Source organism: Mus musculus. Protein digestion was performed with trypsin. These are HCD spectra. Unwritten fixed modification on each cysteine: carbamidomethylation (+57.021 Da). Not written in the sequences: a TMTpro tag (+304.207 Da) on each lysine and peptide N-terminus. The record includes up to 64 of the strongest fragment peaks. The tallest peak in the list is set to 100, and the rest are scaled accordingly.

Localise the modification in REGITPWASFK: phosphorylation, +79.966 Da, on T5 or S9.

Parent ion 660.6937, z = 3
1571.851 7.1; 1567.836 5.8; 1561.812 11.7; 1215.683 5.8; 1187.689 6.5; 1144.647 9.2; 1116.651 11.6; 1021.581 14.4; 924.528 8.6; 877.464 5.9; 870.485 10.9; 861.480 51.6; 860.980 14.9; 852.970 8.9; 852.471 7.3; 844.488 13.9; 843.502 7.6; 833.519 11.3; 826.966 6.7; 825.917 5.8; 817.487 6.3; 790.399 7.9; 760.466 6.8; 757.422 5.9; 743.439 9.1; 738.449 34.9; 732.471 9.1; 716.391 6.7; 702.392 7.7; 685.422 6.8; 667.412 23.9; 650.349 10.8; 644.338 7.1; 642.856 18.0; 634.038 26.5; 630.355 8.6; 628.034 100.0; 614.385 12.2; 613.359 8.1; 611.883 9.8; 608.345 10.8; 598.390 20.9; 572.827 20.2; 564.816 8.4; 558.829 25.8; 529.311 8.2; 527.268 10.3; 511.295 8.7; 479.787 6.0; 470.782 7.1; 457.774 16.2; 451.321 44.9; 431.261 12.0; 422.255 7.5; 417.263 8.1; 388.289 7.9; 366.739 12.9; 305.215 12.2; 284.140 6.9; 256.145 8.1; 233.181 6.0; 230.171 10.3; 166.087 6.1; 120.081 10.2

Judged by b5++ at 431.261, b7++ at 572.827 and b8++ at 608.345, the fit is to S9 and not to T5. S9 carries the modification: REGITPWAS(ph)FK.

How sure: confident
Fragment assignments:
ion	m/z
imm(F)	120.081
int PW-CO	256.145
int PW	284.140
cleaved tag	305.215
b5-H2O++	422.255
b5++	431.261
y1	451.321
b6-H2O++	470.782
b6++	479.787
y6-H3PO4++	511.295
b7++	572.827
y2	598.390
b8++	608.345
p-H3PO4+++	628.034
b3-NH3	630.355
b9-H3PO4++	642.856
y3-H3PO4	667.412
b10-H3PO4++	716.391
a4	732.471
y4-H3PO4	738.449
b4-NH3	743.439
b4	760.466
b5-H2O	843.502
b5-NH3	844.488
y5-H3PO4	924.528
y6-H3PO4	1021.581
a7	1116.651
b7	1144.647
a8	1187.689
b8	1215.683